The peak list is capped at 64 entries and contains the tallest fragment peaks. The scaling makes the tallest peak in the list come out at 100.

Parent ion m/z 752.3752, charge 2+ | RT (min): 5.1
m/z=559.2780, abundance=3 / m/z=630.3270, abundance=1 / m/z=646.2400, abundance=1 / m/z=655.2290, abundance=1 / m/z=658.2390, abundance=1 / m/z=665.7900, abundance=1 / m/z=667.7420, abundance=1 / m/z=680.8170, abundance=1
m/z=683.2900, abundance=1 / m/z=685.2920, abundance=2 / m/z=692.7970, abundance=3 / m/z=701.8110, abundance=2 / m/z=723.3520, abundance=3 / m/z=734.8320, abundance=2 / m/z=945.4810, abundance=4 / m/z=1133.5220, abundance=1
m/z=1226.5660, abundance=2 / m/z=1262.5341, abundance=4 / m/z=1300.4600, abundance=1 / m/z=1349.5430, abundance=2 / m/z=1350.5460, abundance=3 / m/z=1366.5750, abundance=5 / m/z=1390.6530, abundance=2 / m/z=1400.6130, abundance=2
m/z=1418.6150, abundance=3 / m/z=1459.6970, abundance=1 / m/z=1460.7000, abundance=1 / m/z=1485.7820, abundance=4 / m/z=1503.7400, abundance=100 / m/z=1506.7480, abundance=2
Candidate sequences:
1. IKETC(cam)ELAPGEEK (90%)
PTMs: carbamidomethylation on C5; Elemental formula: C63H106N16O24S; Theoretical neutral mass: 1502.7287 Da; Precursor error: +4.8 ppm; Intensity explained: 68%; Precursor neutral mass: 1502.736 Da; Order not fixed by the main ion series: K2-E3, T4-A8, P9-K13
Peaks accounted for:
559.2780,y5
945.4810,b8
1133.5220,y10
1390.6530,y12
1503.7400,prec

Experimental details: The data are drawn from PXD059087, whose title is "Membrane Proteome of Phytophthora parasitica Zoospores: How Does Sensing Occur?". The sample comes from Phytophthora nicotianae. The sample: material: zoospore flagella membrane fraction; time: zoospore stage; medium: V8 liquid medium, then 2% water agar for 7 days, zoospores released in water; extract: membrane-enriched (Mem-PER), SDS-PAGE gel band in-gel tryptic digest. Proteins were proteolysed with trypsin. Instrument | timsTOF Pro.